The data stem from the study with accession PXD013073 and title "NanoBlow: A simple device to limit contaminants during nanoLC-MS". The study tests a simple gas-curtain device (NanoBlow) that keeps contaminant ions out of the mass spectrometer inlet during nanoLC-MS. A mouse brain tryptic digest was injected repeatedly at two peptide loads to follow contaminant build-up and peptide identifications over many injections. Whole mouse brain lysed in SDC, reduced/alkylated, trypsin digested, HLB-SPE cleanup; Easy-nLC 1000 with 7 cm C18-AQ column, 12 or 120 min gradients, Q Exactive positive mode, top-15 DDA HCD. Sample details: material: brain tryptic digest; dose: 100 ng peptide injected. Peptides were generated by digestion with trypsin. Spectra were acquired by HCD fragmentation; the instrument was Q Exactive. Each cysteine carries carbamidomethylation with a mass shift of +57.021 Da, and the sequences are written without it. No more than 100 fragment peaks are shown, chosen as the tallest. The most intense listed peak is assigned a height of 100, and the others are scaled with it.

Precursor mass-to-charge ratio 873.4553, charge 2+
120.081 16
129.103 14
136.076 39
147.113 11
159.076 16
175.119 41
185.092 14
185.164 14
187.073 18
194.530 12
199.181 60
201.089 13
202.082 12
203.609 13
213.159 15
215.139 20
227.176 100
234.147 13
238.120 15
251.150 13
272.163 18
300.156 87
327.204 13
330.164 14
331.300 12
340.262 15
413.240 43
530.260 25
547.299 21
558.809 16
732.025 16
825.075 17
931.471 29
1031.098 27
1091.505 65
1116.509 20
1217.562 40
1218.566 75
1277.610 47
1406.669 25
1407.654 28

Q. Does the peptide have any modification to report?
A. None.

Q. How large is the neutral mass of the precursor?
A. Mass (neutral) 1744.896 Da, computed as (m/z − 1.00728) × 2.

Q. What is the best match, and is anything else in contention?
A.
#1 ILLESVCQQQSWVR	99%

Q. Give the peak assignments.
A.
y_1	175.119
a_2	199.181
b_2	227.176
int(LES)	330.164
b_3	340.262
y_4	547.299
y_7	931.471
y_8	1091.505
y_10	1277.610

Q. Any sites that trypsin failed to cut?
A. No, none.